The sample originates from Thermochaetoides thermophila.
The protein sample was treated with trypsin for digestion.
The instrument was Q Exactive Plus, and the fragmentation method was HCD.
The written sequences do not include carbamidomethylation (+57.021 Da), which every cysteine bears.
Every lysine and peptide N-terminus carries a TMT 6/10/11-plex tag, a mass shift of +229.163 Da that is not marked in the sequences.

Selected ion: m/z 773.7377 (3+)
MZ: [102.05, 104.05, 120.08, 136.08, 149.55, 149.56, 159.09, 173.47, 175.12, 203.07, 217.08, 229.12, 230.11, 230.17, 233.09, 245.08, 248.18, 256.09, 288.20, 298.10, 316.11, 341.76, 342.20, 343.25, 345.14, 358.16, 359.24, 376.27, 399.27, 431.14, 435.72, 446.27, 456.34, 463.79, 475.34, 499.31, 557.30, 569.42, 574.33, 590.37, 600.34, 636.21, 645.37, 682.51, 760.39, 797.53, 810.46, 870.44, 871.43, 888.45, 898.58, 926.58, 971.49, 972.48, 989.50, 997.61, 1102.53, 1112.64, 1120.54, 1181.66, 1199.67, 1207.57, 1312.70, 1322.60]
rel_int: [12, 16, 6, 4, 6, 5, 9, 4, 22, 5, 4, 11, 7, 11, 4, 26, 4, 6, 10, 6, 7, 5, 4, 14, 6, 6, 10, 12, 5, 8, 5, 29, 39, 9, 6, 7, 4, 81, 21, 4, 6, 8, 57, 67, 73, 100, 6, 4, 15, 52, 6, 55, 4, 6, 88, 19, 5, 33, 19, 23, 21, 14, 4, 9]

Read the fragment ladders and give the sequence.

Precursor (3+) at m/z 773.7377: neutral mass 2318.191 Da.

y ions read from the C-terminal end; the starting point is water plus a proton (19.018):
y1 175.12: +156.10 = R
y2 288.20: +113.08 = L/I
y3 359.24: +71.04 = A
y4 446.27: +87.03 = S
y5 574.33: +128.06 = Q
y6 645.37: +71.04 = A
y7 760.39: +115.02 = D
y8 888.45: +128.06 = Q
y9 989.50: +101.05 = T
y10 1120.54: +131.04 = M
y11 1207.57: +87.03 = S
y12 1322.60: +115.03 = D
MH+ - last y ion: 996.60 = an open gap

b ladder from the N-terminus, baseline proton = 1.007:
b1 343.25: +342.24 = L/I with the terminal +229.16
b2 456.34: +113.09 = L/I
b3 569.42: +113.08 = L/I
b4 682.51: +113.09 = L/I
b5 797.53: +115.02 = D
b6 926.58: +129.05 = E
b7 997.61: +71.03 = A
b8 1112.64: +115.03 = D
b9 1199.67: +87.03 = S

The matching peptide is LIILDEADSMTQDAQSALR; 2318.199 Da is its calculated mass. These steps cannot tell L from I.

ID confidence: 99%
Fragment annotation: {"imm. E": 102.05, "imm. M": 104.05, "y1": 175.12, "internal DS": 203.07, "internal DE-CO": 217.08, "internal LD": 229.12, "internal TQ": 230.11, "intact tag": 230.17, "internal MT": 233.09, "internal DE": 245.08, "y2": 288.20, "internal DEA-H2O": 298.10, "internal DEA": 316.11, "internal ILD": 342.20, "b1": 343.25, "internal TQD": 345.14, "internal LDE": 358.16, "y3": 359.24, "internal DEAD": 431.14, "y8-H2O(2+)": 435.72, "y4": 446.27, "b2": 456.34, "y5-NH3": 557.30, "b3": 569.42, "y5": 574.33, "y6": 645.37, "b4": 682.51, "y7": 760.39, "b5": 797.53, "y8-H2O": 870.44, "y8-NH3": 871.43, "y8": 888.45, "a6": 898.58, "b6": 926.58, "y9-H2O": 971.49, "y9-NH3": 972.48, "y9": 989.50, "b7": 997.61, "y10-H2O": 1102.53, "b8": 1112.64, "y10": 1120.54, "b9-H2O": 1181.66, "b9": 1199.67, "y11": 1207.57, "b10-H2O": 1312.70, "y12": 1322.60}